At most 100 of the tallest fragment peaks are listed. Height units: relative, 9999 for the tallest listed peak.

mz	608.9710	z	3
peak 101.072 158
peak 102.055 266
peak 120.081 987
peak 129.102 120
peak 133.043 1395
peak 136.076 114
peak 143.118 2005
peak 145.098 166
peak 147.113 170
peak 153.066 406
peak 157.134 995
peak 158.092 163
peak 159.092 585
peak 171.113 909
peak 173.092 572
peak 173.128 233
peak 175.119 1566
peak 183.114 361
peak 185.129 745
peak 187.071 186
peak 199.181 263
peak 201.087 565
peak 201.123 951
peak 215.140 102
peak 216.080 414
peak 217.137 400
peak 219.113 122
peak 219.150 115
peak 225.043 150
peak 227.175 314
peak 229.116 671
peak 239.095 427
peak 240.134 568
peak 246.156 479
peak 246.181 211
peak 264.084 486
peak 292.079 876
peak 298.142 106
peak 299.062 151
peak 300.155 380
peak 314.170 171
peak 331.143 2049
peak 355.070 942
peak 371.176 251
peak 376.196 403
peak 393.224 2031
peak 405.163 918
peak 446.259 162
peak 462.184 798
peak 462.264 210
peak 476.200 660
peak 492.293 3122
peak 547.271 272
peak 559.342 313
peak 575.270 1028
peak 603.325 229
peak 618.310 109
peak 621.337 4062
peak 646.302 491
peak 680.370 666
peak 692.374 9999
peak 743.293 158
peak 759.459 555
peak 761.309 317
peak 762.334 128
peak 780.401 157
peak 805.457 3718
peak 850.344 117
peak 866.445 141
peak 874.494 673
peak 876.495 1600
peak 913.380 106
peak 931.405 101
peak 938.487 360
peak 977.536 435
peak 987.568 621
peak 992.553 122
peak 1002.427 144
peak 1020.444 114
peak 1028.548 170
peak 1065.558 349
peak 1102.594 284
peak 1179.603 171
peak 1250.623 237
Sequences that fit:
1. AVC[Carbamidomethyl]MIAN[Deamidated]STAIAEVFAR (confidence 85%)
PTMs: carbamidomethylation on C3 and deamidation on N7
Elemental formula: C78H129N21O25S2
Theoretical neutral mass: 1823.8910 Da
Bonds covered: 14 of 16
Neutral mass: 1823.891 Da
Residues the ladder does not order: A1-V2, N7-S8
Fragment matches: 175.12 y1, 246.16 y2, 393.22 y3, 492.29 y4, 621.34 y5, 692.37 y6, 805.46 y7, 876.50 y8, 977.54 y9, 1179.60 y11, 171.11 b2, 331.14 b3, 462.18 b4, 575.27 b5, 646.30 b6, 1020.44 b10, 158.09 y1-NH3, 376.20 y3-NH3, 603.33 y5-H2O, 931.41 b9-H2O, 143.12 a2, 547.27 a5, 618.31 a6, 145.10 int(TA-CO), 157.13 int(IA-CO), 173.09 int(TA), 185.13 int(IA), 187.07 int(AN[Deamidated]), 201.09 int(AE), 201.12 int(EV-CO), 219.11 int(FA), 229.12 int(EV), 264.08 int(C[Carbamidomethyl]M-CO), 292.08 int(C[Carbamidomethyl]M), 300.16 int(IAN[Deamidated]), 314.17 int(IAE), 405.16 int(C[Carbamidomethyl]MI), 476.20 int(C[Carbamidomethyl]MIA), 102.06 immonium E, 120.08 immonium F, 133.04 immonium C(cam)

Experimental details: The sample under study is from Trypanosoma brucei. Sample details: material: cells; time: bloodstream form. The peptides result from digestion with trypsin. Acquisition was done on Q Exactive. These are deconvoluted peaks, so an ion of higher charge, the precursor included, can appear at its 1+ m/z.